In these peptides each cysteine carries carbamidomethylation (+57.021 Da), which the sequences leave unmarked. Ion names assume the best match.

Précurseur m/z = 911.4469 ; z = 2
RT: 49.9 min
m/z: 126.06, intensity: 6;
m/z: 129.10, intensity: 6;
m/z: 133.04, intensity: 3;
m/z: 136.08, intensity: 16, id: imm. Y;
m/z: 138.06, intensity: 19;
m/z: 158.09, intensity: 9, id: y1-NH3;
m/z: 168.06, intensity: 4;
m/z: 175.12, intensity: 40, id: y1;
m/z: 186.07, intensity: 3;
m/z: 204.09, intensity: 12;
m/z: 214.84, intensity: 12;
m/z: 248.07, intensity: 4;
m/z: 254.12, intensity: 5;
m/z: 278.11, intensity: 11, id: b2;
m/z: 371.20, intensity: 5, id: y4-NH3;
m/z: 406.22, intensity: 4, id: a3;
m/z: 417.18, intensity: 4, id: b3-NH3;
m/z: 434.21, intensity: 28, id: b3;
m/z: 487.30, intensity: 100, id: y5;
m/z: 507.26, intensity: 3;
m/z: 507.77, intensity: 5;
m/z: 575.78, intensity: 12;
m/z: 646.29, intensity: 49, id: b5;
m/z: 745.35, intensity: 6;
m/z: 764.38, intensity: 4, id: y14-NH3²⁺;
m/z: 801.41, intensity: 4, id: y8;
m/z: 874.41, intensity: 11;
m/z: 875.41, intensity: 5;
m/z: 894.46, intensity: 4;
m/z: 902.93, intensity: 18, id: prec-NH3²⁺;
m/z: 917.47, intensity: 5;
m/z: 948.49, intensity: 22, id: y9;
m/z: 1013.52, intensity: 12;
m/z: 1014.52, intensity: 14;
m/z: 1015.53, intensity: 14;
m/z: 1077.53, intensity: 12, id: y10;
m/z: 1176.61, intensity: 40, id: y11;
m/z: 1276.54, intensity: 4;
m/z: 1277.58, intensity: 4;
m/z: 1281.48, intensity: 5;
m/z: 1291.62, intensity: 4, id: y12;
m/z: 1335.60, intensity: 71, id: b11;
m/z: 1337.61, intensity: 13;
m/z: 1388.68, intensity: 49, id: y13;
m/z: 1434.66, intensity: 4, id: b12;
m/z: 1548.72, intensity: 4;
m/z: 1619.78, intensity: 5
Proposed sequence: YNRPDVEFQADVGGVR (confident)
Theoretical neutral mass: 1820.8806 Da
Intensity explained: 71%
Cleavages seen: 10 of 15
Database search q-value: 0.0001
Source protein: Uncharacterized protein (DPMN_031324, A0A9D4RH80)
Protein positions: 1910-1925
Species: Dreissena polymorpha

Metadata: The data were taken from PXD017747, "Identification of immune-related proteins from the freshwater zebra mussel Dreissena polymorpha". Biological source: Dreissena polymorpha. The protease here was trypsin. Data were collected on Q Exactive HF.